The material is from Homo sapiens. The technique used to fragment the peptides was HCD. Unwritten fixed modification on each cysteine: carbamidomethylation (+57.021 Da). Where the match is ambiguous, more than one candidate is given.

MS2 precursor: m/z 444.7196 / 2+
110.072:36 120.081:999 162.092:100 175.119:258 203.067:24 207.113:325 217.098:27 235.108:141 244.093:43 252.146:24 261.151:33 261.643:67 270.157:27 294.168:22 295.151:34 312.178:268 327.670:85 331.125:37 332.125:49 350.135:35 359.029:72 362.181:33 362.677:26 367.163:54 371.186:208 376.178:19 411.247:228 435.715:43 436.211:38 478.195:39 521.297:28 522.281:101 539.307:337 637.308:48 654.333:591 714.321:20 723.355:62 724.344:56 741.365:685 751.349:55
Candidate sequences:
1. FSDQVHR - secure
Modified residues: none; Calculated monoisotopic mass: 887.4250 Da; Cleavages seen: 6 of 6; From protein: 1-aminocyclopropane-1-carboxylate synthase-like protein 1 (ACCS, Q96QU6); Position in protein: 460-466; Taxon: Homo sapiens; Measured neutral mass: 887.425 Da
Ion assignments: 120.08 -> imm F | 741.37 -> y(6) | 654.33 -> y(5) | 539.31 -> y(4) | 207.11 -> a(2) | 312.18 -> y(2) | 175.12 -> y(1) | 411.25 -> y(3) | 371.19 -> y(6) 2+ | 235.11 -> b(2) | 522.28 -> y(4)-NH3 | 327.67 -> y(5) 2+ | 261.64 -> y(4)-NH3 2+ | 723.36 -> y(6)-H2O | 724.34 -> y(6)-NH3 | 332.13 -> b(3)-H2O | 637.31 -> y(5)-NH3 | 435.72 -> parent-H2O 2+ | 244.09 -> DQ internal | 478.20 -> b(4) | 436.21 -> parent-NH3 2+ | 331.13 -> SDQ internal | 110.07 -> imm H | 350.14 -> b(3) | 295.15 -> y(2)-NH3 | 362.18 -> y(6)-H2O 2+ | 521.30 -> y(4)-H2O | 217.10 -> b(2)-H2O | 270.16 -> y(4) 2+ | 362.68 -> y(6)-NH3 2+ | 203.07 -> SD internal | 294.17 -> y(2)-H2O | 714.32 -> b(6)